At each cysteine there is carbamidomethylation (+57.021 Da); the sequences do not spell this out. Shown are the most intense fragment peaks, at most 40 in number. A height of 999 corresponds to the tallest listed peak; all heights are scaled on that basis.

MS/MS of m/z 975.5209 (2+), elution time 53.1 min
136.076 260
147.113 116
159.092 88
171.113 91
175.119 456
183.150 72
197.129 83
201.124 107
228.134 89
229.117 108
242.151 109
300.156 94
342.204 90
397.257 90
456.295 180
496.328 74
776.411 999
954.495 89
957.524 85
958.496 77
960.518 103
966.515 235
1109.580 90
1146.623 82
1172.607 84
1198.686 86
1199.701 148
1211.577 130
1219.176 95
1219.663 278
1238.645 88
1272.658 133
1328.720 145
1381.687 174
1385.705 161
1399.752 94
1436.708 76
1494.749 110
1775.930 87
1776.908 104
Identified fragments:
m/z 776.411: y13++
m/z 175.119: y1
m/z 136.076: imm. Y
m/z 966.515: parent-H2O++
m/z 456.295: y4
m/z 1272.658: y11-NH3
m/z 1494.749: b13
m/z 229.117: int(LD)
m/z 201.124: int(LD-CO)
m/z 171.113: b2
m/z 1775.930: b16
m/z 197.129: int(VP)
Matches:
1. IGLDYVSCSPFRVPIAR, 90%
Monoisotopic mass: 1949.0193 Da; Share of listed intensity explained: 49%; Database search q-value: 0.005; Order not fixed by the main ion series: I1-G2, L3-D4, Y5-V13, P14-A16

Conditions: The enzyme used for digestion was trypsin.